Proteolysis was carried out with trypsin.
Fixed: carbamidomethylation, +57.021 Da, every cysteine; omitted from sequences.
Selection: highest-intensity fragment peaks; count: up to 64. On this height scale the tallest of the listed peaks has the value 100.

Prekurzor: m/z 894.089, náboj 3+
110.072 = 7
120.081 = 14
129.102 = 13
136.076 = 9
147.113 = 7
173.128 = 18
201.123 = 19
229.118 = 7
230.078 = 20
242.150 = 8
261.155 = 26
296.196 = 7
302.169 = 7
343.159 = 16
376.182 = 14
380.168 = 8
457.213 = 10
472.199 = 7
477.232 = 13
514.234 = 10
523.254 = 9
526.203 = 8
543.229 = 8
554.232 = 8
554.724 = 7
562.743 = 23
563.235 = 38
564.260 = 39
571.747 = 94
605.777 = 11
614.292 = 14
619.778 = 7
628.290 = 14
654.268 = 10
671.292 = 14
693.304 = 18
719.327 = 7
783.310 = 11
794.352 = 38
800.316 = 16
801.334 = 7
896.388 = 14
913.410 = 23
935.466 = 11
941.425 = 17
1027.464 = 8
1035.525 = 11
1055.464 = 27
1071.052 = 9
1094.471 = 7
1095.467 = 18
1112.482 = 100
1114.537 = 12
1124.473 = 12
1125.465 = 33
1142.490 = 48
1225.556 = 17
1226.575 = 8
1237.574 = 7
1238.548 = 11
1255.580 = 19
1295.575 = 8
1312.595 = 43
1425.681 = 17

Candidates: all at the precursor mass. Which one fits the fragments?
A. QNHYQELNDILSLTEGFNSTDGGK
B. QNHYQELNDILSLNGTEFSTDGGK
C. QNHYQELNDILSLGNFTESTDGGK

Answer: C
Tally of matched b and y ions: 20 for A, 21 for B and 24 for C.

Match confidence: 99%
Peak annotations: 110.072 immonium H | 120.081 immonium F | 129.102 y1-H2O | 136.076 immonium Y | 147.113 y1 | 173.128 internal LS-CO | 201.123 internal LS | 229.118 internal DI | 230.078 internal ND | 261.155 y3 | 343.159 internal LND | 376.182 y4 | 380.168 b3 | 457.213 b7 2+ | 477.232 y5 | 514.234 b8 2+ | 526.203 b4-NH3 | 543.229 b4 | 562.743 b9-H2O 2+ | 563.235 b9-NH3 2+ | 564.260 y6 | 571.747 b9 2+ | 619.778 b10-NH3 2+ | 628.290 b10 2+ | 654.268 b5-NH3 | 671.292 b5 | 693.304 y7 | 783.310 b6-NH3 | 794.352 y8 | 896.388 b7-NH3 | 913.410 b7 | 941.425 y9 | 1027.464 b8 | 1055.464 y10 | 1094.471 y11-H2O | 1095.467 y11-NH3 | 1112.482 y11 | 1124.473 b9-H2O | 1125.465 b9-NH3 | 1142.490 b9 | 1225.556 y12 | 1237.574 b10-H2O | 1238.548 b10-NH3 | 1255.580 b10 | 1295.575 y13-NH3 | 1312.595 y13 | 1425.681 y14